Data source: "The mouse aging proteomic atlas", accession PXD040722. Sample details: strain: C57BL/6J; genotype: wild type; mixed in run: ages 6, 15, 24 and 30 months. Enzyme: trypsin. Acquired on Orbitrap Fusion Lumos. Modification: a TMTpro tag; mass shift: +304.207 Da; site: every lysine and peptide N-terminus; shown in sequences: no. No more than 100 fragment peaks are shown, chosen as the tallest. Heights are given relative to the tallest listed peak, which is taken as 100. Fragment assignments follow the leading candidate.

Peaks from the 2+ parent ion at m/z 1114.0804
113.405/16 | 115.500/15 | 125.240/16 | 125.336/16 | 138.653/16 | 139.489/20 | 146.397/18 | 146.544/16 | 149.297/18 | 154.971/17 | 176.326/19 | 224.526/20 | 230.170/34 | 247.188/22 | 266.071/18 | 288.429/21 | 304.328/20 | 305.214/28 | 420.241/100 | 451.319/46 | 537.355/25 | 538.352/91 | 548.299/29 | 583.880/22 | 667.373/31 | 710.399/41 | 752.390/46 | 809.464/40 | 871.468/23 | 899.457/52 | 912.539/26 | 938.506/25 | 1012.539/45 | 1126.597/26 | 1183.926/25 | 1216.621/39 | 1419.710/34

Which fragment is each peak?
451.319,y1+
538.352,y2+
710.399,y4+
809.464,y5+
938.506,y6+
420.241,b1+
548.299,b2+
752.390,b4+
899.457,b5+
1012.539,b6+
667.373,a3+
305.214,whole tag

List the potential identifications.
DQFGFINYEVGDSK (prob. 0.99)

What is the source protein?
Cold shock domain-containing protein E1 (Csde1, Q91W50), residues 683 to 696.

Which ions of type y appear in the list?
y1, y2, y4, y5 and y6.

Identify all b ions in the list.
b1, b2, b4, b5 and b6.